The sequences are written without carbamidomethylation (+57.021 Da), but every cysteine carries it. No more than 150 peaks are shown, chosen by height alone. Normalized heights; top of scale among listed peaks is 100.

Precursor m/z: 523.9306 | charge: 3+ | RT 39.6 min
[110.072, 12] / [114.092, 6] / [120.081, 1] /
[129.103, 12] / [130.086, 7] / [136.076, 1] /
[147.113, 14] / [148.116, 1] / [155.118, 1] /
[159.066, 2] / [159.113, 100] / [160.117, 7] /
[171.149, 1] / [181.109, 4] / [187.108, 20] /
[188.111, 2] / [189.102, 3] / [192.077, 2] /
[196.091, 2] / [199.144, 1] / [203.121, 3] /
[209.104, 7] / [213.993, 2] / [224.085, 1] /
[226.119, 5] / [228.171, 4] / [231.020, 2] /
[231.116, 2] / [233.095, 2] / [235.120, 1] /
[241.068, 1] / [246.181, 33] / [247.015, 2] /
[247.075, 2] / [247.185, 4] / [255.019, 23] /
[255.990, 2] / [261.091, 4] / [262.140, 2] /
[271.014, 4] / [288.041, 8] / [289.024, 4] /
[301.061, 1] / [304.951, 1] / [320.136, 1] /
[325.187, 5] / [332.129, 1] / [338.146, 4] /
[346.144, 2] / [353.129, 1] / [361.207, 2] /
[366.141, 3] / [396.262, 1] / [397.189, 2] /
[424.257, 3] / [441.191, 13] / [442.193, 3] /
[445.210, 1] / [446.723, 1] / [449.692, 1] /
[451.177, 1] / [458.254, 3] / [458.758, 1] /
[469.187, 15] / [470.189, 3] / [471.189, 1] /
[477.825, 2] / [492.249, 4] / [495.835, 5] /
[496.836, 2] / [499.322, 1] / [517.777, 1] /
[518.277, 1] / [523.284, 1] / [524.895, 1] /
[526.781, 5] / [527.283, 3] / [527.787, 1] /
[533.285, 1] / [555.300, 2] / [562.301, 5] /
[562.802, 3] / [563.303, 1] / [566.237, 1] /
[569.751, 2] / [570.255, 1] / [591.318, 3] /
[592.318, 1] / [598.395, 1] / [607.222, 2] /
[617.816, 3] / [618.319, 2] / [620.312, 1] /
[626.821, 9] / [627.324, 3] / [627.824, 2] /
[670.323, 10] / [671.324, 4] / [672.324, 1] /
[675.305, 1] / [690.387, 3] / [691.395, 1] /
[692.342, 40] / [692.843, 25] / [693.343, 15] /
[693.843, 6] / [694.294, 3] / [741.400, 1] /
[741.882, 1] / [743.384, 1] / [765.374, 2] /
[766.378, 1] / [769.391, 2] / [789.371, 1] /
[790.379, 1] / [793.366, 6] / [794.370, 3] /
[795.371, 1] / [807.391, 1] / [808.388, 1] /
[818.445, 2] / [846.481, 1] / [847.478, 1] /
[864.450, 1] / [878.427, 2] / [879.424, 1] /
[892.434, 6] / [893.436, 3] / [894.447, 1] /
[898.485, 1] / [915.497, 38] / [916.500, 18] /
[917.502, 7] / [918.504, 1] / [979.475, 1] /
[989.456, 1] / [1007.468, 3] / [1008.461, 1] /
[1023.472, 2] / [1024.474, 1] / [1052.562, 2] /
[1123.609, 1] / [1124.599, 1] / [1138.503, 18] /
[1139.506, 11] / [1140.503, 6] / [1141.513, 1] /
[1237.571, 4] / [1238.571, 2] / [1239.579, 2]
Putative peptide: SVMEAHPQVVMDVK (prob. 99%)
Modifications: none
Error: +0.6 ppm
Cleavages seen: 13 of 13
Protein: Glutamyl-tRNA(Gln) amidotransferase subunit B, mitochondrial (GATB, O75879)
Organism: Homo sapiens
Marked peaks:
mz,ion
147.113,y1
246.181,y2
361.207,y3
181.109,y3(2+)
492.249,y4
591.318,y5
690.387,y6
818.445,y7
915.497,y8
458.254,y8(2+)
1052.562,y9
526.781,y9(2+)
562.301,y10(2+)
626.821,y11(2+)
692.342,y12(2+)
741.882,y13(2+)
187.108,b2
979.475,b9
129.103,y1-H2O
130.086,y1-NH3
228.171,y2-H2O
517.777,y9-H2O(2+)
617.816,y11-H2O(2+)
159.113,a2
171.149,int(VV-CO)
199.144,int(VV)
203.121,int(VM-CO)
209.104,int(AH)
226.119,int(PQ)
231.116,int(VM)
233.095,int(ME-CO)
235.120,int(HP)
247.075,int(MD)
261.091,int(ME)
320.136,int(EAH-H2O)
325.187,int(PQV)
332.129,int(MEA)
338.146,int(EAH)
346.144,int(VMD)
424.257,int(PQVV)
445.210,int(VVMD)
469.187,int(MEAH)
555.300,int(PQVVM)
670.323,int(PQVVMD)
110.072,H immonium
148.116,y1 13C
160.117,a2 13C
188.111,b2 13C
247.185,y2 13C
458.758,y8(2+) 13C
470.189,int(MEAH) 13C
471.189,int(MEAH) 13C2
518.277,y9-H2O(2+) 13C
527.283,y9(2+) 13C
527.787,y9(2+) 13C2
562.802,y10(2+) 13C
563.303,y10(2+) 13C2
592.318,y5 13C
618.319,y11-H2O(2+) 13C
627.324,y11(2+) 13C
627.824,y11(2+) 13C2
671.324,int(PQVVMD) 13C
672.324,int(PQVVMD) 13C2
691.395,y6 13C
692.843,y12(2+) 13C
693.343,y12(2+) 13C2
693.843,y12(2+) 13C3
916.500,y8 13C
917.502,y8 13C2
918.504,y8 13C3

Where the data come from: This one is from Homo sapiens. Which fragmentation method? HCD.